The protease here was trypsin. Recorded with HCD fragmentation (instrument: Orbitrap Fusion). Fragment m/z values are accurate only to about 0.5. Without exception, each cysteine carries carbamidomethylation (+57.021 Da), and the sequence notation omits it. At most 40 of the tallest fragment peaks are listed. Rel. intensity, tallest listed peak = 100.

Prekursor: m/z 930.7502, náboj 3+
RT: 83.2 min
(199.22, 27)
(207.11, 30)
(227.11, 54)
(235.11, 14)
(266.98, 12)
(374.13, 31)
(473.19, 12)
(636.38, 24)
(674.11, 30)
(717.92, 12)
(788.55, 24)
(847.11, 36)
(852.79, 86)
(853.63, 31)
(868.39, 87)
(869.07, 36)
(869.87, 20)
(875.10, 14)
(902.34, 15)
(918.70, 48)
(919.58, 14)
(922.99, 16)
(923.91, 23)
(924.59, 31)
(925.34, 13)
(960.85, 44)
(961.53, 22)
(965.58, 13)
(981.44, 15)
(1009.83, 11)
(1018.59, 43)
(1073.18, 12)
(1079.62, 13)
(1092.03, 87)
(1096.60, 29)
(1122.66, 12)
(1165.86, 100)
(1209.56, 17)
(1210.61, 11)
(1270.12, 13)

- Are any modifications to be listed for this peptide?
  No, none.

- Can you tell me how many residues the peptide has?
  A total of 23 residues.

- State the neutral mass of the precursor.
  2789.229 Da, which is the difference m/z − 1.00728 multiplied by 3.

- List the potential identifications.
  1) SFPEFFDGQPYEHLDEYSEANIR (prob. 99%)

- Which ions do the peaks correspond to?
  a2 207.11 | b2 235.11 | y4 473.19 | y11^2+ 674.11 | y14^2+ 868.39 | y15-NH3^2+ or y15-H2O^2+ 923.91 | y16^2+ 960.85 | y8 981.44 | y17^2+ 1018.59 | y18^2+ 1092.03 | y9 1096.60 | y19^2+ 1165.86 | y10 1209.56 | y10 M+1 1210.61

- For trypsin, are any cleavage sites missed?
  None were missed.

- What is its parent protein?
  Transcriptional regulator, GntR family (TK0001_4912, A0A2N9AVZ8), residues 144 to 166 (not unique: other genes encoding it, 1).

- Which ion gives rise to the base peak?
  Ion y19^2+ is the peak at m/z 1165.86: the last 19 residues (FFDGQPYEHLDEYSEANIR), charge 2+.

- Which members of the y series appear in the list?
  y4, y8, y9, y10, y11, y14, y16, y17, y18 and y19.